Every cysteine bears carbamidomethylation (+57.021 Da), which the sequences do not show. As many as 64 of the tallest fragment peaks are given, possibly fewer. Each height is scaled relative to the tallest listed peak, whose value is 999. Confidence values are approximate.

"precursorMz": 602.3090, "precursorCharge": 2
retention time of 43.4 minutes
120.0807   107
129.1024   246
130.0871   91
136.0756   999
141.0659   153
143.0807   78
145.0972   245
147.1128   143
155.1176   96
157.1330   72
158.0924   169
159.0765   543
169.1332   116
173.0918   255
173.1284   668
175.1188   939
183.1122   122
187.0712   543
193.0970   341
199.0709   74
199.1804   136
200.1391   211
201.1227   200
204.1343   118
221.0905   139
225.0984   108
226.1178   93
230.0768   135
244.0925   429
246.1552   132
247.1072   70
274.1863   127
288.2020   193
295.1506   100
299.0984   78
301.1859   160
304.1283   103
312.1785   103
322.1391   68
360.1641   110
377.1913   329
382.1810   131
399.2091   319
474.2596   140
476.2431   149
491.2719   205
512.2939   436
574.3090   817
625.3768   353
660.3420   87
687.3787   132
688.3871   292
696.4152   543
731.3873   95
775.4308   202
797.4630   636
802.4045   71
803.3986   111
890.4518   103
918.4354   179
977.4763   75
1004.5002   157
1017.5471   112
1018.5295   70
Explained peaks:
m/z 175.12: y1 +R
m/z 312.18: y2 +H
m/z 399.21: y3 +S
m/z 512.29: y4 +I
m/z 625.38: y5 +I
m/z 696.42: y6 +A
m/z 797.46: y7 +T
m/z 1017.55: y9 +GY
m/z 187.07: b2 +DA
m/z 244.09: b3 +G
m/z 158.09: y1-NH3
m/z 295.15: y2-NH3
m/z 382.18: y3-NH3
m/z 159.08: a2
m/z 145.10: int TA-CO
m/z 173.09: int TA
m/z 173.13: int IS-CO
m/z 183.11: int IS-H2O
m/z 193.10: int GY-CO
m/z 201.12: int IS
m/z 221.09: int GY
m/z 225.10: int SH
m/z 304.13: int GYT-H2O
m/z 322.14: int GYT
m/z 136.08: imm Y
Match: DAGYTAIISHR 99%
Modifications: none
Bonds covered: 9 of 10
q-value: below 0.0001
Source protein: Enolase (eno, B4EUF7)
Protein positions: 362-372
Taxon: Proteus mirabilis
Order not fixed by the main ion series: D1-A2

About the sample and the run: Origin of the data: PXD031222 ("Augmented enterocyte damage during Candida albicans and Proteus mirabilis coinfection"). Species listed for the study: Candida albicans and Proteus mirabilis HI4320. The sample: strain: HI4320; medium: KBM cell culture medium; treatment: none (unconditioned medium); time: 5 h. Protein digestion was performed with trypsin. The instrument in this experiment was Q Exactive HF.